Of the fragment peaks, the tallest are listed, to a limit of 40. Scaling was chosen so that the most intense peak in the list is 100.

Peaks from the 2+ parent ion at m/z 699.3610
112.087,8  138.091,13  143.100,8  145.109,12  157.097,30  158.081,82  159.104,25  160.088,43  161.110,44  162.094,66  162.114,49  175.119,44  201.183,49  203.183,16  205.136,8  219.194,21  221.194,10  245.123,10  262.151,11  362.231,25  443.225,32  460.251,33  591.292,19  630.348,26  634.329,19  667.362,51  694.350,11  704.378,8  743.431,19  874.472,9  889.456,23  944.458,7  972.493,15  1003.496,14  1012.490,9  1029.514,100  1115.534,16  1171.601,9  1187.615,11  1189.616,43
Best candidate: [iTRAQ8plex]-GM[Oxidation]GQIMPTSR
Reliability: 99%
Other contenders: none
Mods: an iTRAQ 8-plex tag on the N-terminus and oxidation on M2 | Chemical formula: C50[13C]7H100N17[15N]O18S2 | Calculated mass: 1396.7110 Da | Precursor error: -2.5 ppm | Intensity explained: 33% | Bond coverage: 7 of 9 | From protein: Tr-type G domain-containing protein (PTTT1_LOCUS10886, A0A8J9X1A3) | Taxon: Phaeodactylum tricornutum | Observed mass: 1396.707 Da
Marked peaks: 175.119 -> y(1); 262.151 -> y(2); 460.251 -> y(4); 591.292 -> y(5); 704.378 -> y(6); 889.456 -> y(8); 362.231 -> b(1); 694.350 -> b(4); 245.123 -> y(2)-NH3; 443.225 -> y(4)-NH3; 972.493 -> y(9)-CH4SO; 630.348 -> b(4)-CH4SO; 743.431 -> b(5)-CH4SO; 874.472 -> b(6)-CH4SO; 667.362 -> precursor-CH4SO(2+); 112.087 -> immonium R-NH3

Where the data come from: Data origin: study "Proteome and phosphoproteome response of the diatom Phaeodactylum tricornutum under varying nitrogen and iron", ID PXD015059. The biological source of the sample is Phaeodactylum tricornutum. Recorded for this sample: material: cells. Protease used: trypsin. Data were collected on LTQ Orbitrap Velos.